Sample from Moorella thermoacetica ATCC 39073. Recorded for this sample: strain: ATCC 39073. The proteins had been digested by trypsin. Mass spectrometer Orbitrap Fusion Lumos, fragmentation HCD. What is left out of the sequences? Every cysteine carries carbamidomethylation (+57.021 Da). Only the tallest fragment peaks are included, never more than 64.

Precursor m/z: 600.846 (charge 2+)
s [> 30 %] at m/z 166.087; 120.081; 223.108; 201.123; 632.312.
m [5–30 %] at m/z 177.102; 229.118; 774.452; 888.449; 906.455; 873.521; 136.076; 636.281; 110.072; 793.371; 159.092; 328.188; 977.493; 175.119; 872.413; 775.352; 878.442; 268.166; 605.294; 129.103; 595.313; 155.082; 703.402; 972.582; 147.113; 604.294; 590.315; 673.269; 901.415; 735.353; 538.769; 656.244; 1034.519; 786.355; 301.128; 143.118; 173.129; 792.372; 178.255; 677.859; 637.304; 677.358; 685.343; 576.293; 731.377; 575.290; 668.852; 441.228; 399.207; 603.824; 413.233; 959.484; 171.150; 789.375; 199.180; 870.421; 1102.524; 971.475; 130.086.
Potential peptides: {"DIVVALTEAAAK": 0.90}
PTMs: none | Elemental formula: C53H93N13O18 | Monoisotopic mass: 1199.6762 Da | Backbone bonds with an ion: 5 of 11 | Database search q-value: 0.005 | Measured neutral mass: 1199.677 Da | Order not shown by the fragments: D1-I2, V4-A5, T7-A11
What each peak is:
201.123,a2
229.118,b2
873.521,y9
328.188,b3
129.103,y1-H2O
703.402,y7
972.582,y10
147.113,y1
590.315,y6
130.086,y1-NH3
Probable co-eluting peptide: WAYHDILEPGIMVHVSETGDK (4+, m/z 600.04): y7 735.353, b6 786.355, y8 872.413, y10 1102.524